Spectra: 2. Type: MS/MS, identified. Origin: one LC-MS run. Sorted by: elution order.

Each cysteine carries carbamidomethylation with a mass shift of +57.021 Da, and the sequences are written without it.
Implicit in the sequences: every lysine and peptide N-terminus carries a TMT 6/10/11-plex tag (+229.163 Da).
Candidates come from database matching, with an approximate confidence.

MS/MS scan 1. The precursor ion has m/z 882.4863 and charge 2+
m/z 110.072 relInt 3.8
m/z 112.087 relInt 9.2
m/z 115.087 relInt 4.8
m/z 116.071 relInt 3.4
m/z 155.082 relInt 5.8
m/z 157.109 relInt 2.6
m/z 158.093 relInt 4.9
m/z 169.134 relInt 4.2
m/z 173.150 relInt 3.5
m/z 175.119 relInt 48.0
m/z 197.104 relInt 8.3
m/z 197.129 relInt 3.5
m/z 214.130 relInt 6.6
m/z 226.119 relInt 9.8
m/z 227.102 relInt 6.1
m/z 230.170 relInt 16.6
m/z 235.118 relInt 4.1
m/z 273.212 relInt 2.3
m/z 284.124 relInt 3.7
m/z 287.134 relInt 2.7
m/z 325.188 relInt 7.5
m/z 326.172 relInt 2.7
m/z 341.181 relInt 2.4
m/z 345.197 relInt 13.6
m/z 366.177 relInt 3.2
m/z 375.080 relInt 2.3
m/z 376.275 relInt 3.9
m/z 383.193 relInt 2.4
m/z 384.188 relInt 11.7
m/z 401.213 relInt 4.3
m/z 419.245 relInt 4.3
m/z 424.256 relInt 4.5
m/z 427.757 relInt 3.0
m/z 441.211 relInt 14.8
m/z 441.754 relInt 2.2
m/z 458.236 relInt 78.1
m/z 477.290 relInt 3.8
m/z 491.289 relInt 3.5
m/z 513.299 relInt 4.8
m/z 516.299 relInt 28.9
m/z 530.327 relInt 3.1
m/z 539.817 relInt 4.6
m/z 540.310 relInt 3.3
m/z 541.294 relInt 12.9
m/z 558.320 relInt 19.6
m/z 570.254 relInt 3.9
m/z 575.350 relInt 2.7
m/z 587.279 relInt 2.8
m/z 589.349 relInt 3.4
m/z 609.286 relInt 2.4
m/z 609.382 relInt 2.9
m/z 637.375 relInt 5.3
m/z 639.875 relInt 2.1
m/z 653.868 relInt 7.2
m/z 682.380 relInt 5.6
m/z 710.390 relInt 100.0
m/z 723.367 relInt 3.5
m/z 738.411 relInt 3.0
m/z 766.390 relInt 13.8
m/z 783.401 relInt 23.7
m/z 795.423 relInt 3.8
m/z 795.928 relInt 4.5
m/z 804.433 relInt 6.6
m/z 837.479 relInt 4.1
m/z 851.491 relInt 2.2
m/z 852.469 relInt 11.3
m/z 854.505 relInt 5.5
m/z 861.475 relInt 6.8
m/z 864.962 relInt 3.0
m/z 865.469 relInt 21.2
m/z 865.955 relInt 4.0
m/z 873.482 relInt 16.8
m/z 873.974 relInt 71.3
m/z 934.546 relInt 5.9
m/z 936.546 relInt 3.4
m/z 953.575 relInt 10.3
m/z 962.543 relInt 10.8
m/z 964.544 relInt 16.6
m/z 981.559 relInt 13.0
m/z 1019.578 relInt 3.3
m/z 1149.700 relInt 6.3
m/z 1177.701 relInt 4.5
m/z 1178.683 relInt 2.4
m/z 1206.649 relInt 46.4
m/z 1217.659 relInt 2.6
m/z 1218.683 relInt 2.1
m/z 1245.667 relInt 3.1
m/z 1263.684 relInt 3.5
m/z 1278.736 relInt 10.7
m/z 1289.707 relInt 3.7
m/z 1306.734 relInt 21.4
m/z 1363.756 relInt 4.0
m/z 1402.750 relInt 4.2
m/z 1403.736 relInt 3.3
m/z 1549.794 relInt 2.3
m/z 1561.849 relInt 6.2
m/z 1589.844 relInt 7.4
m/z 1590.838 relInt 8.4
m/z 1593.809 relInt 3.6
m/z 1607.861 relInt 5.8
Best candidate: DGRPQVVPVEGPER [99%]
Bond coverage: 8 of 13
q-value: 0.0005
Protein's organism: Homo sapiens
Order taken from the database: G2-R3, P4-V7, P12-E13
Identified fragments:
112.087 → immonium R-NH3
155.082 → int GP
157.109 → y1-H2O
158.093 → y1-NH3
169.134 → int VP-CO
175.119 → y1
197.129 → int VP
214.130 → int GR
226.119 → int PQ
227.102 → int PE
230.170 → cleaved tag
284.124 → int EGP
287.134 → y2-NH3
325.188 → int PQV
326.172 → int PVE
345.197 → b1
383.193 → int PVEG
384.188 → y3-NH3
401.213 → y3
424.256 → int PQVV
441.211 → y4-NH3
458.236 → y4
491.289 → b7++
530.327 → a3
539.817 → b8++
540.310 → b3-H2O
541.294 → b3-NH3
558.320 → b3
570.254 → y5-NH3
587.279 → y5
589.349 → b9++
609.286 → int PVEGPE
653.868 → b10++
682.380 → b11++
710.390 → y13++
783.401 → y7
795.423 → b13++
795.928 → b13++ 13C
865.469 → b6-NH3
873.482 → p-H2O++
873.974 → p-NH3++
964.544 → b7-NH3
1149.700 → a9
1177.701 → b9
1206.649 → y11
1278.736 → a10
1289.707 → b10-NH3
1306.734 → b10
1363.756 → b11
1402.750 → y13-NH3
1561.849 → a13
1589.844 → b13
1590.838 → b13 13C

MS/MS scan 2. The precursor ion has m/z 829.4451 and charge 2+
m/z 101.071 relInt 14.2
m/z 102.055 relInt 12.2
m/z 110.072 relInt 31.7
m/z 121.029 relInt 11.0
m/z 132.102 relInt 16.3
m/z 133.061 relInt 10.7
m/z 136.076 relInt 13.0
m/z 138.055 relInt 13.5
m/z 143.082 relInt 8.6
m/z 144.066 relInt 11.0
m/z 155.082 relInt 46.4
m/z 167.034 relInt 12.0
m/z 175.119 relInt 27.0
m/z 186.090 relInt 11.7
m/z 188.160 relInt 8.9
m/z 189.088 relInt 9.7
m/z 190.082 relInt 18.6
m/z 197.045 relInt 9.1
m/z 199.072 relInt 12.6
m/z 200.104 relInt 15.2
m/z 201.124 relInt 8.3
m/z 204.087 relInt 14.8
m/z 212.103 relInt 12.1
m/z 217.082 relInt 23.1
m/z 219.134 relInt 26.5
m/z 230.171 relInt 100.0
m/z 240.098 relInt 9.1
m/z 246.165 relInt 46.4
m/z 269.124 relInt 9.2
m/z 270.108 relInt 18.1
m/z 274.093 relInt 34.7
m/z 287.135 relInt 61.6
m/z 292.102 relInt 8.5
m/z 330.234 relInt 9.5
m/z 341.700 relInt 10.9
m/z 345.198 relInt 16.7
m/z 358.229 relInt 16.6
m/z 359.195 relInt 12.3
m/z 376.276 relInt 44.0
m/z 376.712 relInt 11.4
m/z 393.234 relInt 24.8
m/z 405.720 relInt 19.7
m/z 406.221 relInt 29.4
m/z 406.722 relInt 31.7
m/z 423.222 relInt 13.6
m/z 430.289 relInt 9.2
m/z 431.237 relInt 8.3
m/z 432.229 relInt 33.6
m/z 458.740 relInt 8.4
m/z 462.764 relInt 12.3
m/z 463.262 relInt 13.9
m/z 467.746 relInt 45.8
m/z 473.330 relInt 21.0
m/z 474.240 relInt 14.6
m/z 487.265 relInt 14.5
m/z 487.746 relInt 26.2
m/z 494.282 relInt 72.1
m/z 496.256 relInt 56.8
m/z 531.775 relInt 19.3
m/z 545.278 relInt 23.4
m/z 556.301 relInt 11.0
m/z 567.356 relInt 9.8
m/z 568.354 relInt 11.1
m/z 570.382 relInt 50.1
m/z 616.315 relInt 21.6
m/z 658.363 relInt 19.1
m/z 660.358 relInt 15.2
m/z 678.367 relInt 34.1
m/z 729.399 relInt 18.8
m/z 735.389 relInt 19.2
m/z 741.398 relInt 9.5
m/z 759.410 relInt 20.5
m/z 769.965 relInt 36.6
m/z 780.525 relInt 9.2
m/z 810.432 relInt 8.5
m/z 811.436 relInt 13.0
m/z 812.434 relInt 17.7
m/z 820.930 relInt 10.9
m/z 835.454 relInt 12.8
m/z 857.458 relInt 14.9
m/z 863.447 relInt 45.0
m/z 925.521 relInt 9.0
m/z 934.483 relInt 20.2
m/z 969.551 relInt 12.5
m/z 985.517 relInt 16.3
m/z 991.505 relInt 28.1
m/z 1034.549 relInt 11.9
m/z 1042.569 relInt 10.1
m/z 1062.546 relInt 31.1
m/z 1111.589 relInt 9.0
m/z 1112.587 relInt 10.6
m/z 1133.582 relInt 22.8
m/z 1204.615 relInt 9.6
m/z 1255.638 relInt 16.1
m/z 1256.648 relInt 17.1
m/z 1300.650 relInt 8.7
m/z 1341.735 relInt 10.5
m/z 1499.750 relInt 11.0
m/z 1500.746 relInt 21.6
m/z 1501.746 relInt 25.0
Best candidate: QEELQQLEQQR [90%]
Bond coverage: 7 of 10
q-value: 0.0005
Protein's organism: Homo sapiens
Order taken from the database: L7-E8
Identified fragments:
101.071 → immonium Q
102.055 → immonium E
175.119 → y1
230.171 → cleaved tag
330.234 → a1
358.229 → b1
431.237 → y3
616.315 → b3
729.399 → b4
820.930 → p-NH3++
857.458 → b5
985.517 → b6
1042.569 → y8
1300.650 → y10

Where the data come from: The origin of the sample is Homo sapiens. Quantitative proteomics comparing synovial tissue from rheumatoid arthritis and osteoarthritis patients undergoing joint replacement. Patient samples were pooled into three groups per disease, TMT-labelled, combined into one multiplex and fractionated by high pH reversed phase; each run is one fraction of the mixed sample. Synovial tissue lysed in SDT buffer (SDS, Tris, DTT), trypsin digestion, TMT labelling, high pH reversed-phase fractionation into fractions, LC-MS/MS on Q Exactive. The sample: run type: fraction series; material: synovial tissue; mixed groups: rheumatoid arthritis pools and osteoarthritis pools; extract: high pH reversed-phase peptide fraction. Proteins were proteolysed with trypsin. For these measurements the instrument was Q Exactive and fragmentation was done by HCD.